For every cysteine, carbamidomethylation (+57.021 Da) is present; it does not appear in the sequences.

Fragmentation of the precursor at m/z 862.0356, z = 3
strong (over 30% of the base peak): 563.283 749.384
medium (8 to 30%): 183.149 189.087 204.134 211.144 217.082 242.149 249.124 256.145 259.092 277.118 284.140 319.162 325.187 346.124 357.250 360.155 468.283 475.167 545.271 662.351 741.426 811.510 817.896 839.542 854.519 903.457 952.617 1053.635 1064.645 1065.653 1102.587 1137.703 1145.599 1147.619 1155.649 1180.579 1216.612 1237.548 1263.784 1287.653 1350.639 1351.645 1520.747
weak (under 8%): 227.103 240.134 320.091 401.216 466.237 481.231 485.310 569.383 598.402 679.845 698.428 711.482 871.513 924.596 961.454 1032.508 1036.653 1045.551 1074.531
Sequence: SEEEFSTYM[+15.9949]GDM[+15.9949]PWLSVPFDGK, 90%
Mods: oxidation on M9 and oxidation on M12
Calculated mass: 2583.0822 Da
Intensity explained: 35%
Neutral mass: 2583.085 Da
Stretches of unproven order: S1-E2, F5-M12, P13-L15, P18-F19, G21-K22
Assignments:
a2 189.09
y2 204.13
b2 217.08
y3 319.16
int. M[+15.9949]GD 320.09
b3 346.12
int. PFD 360.16
b4 475.17
y5-H2O 545.27
y5 563.28
y6 662.35
y7 749.38
y10 1145.60

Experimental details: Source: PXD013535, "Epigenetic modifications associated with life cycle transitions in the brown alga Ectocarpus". The sample material stems from Ectocarpus siliculosus. Recorded for this sample: strain: Ec32; material: histones from isolated nuclei; extract: acid-extracted histones, SDS-PAGE gel band, protease digest. Proteolysis: trypsin. MS/MS on Q Exactive HF-X, fragmentation by HCD.